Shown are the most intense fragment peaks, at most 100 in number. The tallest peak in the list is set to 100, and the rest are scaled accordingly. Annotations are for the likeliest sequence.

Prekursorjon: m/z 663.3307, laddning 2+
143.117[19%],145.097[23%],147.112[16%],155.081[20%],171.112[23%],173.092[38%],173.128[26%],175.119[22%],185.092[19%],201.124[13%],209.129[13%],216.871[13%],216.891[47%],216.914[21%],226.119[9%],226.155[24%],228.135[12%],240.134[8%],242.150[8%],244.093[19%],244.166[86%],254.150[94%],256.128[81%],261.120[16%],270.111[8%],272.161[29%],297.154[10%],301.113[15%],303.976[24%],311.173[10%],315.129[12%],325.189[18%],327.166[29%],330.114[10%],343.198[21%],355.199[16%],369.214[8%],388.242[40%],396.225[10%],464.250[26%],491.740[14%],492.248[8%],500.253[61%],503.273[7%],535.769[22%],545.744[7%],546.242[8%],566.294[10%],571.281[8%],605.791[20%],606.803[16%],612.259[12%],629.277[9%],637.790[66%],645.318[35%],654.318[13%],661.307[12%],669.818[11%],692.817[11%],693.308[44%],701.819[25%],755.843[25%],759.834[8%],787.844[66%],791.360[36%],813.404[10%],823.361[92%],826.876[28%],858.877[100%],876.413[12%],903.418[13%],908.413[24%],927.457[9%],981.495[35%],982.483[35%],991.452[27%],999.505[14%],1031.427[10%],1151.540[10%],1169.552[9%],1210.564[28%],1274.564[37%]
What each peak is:
y1: 175.119
y3: 388.242
y4: 503.273
y10: 999.505
y10 2+: 500.253
y11 2+: 535.769
y12 2+: 571.281
y13 2+: 606.803
b2: 185.092
b3: 256.128
b4: 327.166
b7: 566.294
b13: 1151.540
y8-H2O: 813.404
y10-H2O: 981.495
y10-NH3: 982.483
y10-NH3 2+: 491.740
a3: 228.135
parent-H2O 2+: 654.318
int(AAP): 240.134
int(AAAP): 311.173
Candidate sequences:
- [Acetyl]-AAAAPAAAGEDGRR (high, 99%)
PTMs: acetylation on the N-terminus | Theoretical neutral mass: 1324.6484 Da | Precursor error: -1.2 ppm | Backbone bonds with an ion: 8 of 13 | Protein: Rab GTPase-binding effector protein 2 (RABEP2, A4FUG8) | Organism: Bos taurus | Order taken from the database: P5-A7, A8-E10, G12-R13
Likely interfering peptide: ATVAAGDQPADAEM[Oxidation]RDEPK, charge 3, m/z 663.31; its peaks: y1 147.112, b2 173.092, y2 244.166, b3 272.161, b4 343.198, y8 991.452, y11 1274.564

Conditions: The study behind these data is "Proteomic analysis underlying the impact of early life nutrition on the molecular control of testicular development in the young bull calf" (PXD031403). The biological source of the sample is Bos taurus. Recorded for this sample: material: testes parenchyma. Peptides were generated by digestion with trypsin. Instrument = Q Exactive; fragmentation = HCD.